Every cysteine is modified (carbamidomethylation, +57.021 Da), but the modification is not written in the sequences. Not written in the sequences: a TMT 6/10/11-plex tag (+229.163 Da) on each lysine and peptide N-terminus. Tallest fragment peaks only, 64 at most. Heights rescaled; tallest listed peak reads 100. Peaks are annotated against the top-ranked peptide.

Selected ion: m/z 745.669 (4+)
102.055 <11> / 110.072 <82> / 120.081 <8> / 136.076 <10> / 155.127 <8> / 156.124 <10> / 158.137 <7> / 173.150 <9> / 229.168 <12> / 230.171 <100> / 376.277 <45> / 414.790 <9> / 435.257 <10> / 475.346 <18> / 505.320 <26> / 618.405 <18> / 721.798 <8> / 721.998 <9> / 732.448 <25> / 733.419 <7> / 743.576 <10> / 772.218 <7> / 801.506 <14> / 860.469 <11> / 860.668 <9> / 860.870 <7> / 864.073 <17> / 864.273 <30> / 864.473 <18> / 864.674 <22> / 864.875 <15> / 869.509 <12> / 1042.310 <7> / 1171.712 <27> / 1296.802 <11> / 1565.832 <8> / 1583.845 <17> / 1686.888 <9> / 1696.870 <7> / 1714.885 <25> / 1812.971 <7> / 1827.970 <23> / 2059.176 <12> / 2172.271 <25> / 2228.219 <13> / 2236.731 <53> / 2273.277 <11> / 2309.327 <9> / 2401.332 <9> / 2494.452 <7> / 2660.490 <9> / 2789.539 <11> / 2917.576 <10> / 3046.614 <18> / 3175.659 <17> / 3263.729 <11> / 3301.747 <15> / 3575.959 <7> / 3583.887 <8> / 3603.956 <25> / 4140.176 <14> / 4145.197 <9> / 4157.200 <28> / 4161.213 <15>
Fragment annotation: y1 (376.277), y2 (475.346), y5 (801.506), b12 (1583.845), b13 (1714.885), b14 (1827.970), y11-H2O^2+ (733.419), b12-H2O (1565.832), b13-H2O (1696.870), a13 (1686.888), immonium E (102.055), immonium H (110.072), immonium Y (136.076), intact tag (230.171)
Call: YLSAPEREHLASMIHLTPTQVK
Estimated confidence: 90%
Modified residues: only the fixed ones | Calculated monoisotopic mass: 2978.6417 Da | Cleavages seen: 6 of 21 | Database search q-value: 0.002 | Neutral mass: 2978.647 Da | Residues the ladder does not order: Y1-S12, H15-T17, P18-Q20

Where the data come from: The analysed material came from Homo sapiens. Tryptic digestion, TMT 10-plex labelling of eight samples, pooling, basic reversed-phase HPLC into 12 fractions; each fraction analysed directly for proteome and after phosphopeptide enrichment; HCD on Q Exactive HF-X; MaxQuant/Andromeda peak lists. Recorded for this sample: strain: iPSC line with NKX2-1 GFP and SFTPC tdTomato reporters; material: iPSC-derived alveolar epithelial type 2 cells; genotype: doxycycline-inducible KRAS G12D in AAVS1; extract: whole proteome; tmt mix: doxycycline vs vehicle. The peptides come from proteins digested with trypsin. Acquisition was done on Q Exactive HF-X. The software merged each recognised isotope cluster into one peak at charge 1.